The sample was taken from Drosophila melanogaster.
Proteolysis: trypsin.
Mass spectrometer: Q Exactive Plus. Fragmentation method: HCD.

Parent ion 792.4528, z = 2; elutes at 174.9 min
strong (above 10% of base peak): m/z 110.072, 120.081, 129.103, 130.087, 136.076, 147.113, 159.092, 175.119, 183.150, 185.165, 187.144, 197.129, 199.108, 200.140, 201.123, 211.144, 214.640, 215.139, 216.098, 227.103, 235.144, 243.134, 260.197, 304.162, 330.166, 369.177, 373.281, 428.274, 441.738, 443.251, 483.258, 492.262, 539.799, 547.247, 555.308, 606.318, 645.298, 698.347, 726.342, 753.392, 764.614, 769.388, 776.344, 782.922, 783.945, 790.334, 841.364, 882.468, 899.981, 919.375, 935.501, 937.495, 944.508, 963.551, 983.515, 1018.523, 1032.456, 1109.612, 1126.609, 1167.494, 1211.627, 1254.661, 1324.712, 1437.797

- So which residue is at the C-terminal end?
  Lysine (K).

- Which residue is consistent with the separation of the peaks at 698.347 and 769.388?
  The difference is 71.041, which corresponds to alanine (A), residue mass 71.037.

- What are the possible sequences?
  RESPEVALTLDILK
P(correct): 0.99

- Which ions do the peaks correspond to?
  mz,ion
129.103,y(1)-18
130.087,y(1)-17
147.113,y(1)
260.197,y(2)
330.166,internal TLD
373.281,y(3)
441.738,b(8)(2+)
443.251,internal LTLD
483.258,b(9)-18(2+)
492.262,b(9)(2+)
539.799,b(10)-18(2+)
606.318,b(11)(2+)
698.347,b(6)
769.388,b(7)
783.945,precursor-17(2+)
882.468,b(8)
983.515,b(9)
1211.627,b(11)
1324.712,b(12)
1437.797,b(13)

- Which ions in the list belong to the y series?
  y1, y2 and y3.

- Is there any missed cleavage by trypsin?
  1, namely after R1.